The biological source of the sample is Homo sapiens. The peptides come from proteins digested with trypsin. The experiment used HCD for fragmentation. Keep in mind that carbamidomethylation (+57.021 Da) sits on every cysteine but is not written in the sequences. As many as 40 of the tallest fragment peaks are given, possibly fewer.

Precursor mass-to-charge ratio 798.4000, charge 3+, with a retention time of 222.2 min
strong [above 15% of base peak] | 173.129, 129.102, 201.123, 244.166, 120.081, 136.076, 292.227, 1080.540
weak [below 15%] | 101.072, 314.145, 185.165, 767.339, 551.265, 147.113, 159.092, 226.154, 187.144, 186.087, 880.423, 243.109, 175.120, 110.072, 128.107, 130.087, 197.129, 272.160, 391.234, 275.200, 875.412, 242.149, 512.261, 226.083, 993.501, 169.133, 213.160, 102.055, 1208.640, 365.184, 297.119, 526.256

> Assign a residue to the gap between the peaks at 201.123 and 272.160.
Gap of 71.037 observed, consistent with residue mass 71.037 for alanine (A).

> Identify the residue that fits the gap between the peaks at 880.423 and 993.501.
Gap: 113.078 | Match: leucine or isoleucine (L/I) | Residue mass: 113.084

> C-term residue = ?
The residue is lysine (K).

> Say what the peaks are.
y1 +K (147.113), y2 +P (244.166), y3 +F (391.234), y4 +C (551.265), y6 +TD (767.339), y7 +L (880.423), y8 +L (993.501), y9 +S (1080.540), y10 +K (1208.640), b2 +SI (201.123), b3 +A (272.160), y1-H2O (129.102), y1-NH3 (130.087), y2-H2O (226.154), y14-NH3^2 (875.412), a2 (173.129), int AN (186.087), int QI (242.149), int NQ (243.109), int ANQ (314.145), imm(Q) (101.072), imm(E) (102.055), imm(F) (120.081), imm(W) (159.092)

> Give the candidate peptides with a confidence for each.
SIANQIQEDWKSLLTDCFPK, probability 0.99

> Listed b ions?
b2 and b3.

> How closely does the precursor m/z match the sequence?
m/z (calc) = 798.3984; error = +2.0 ppm.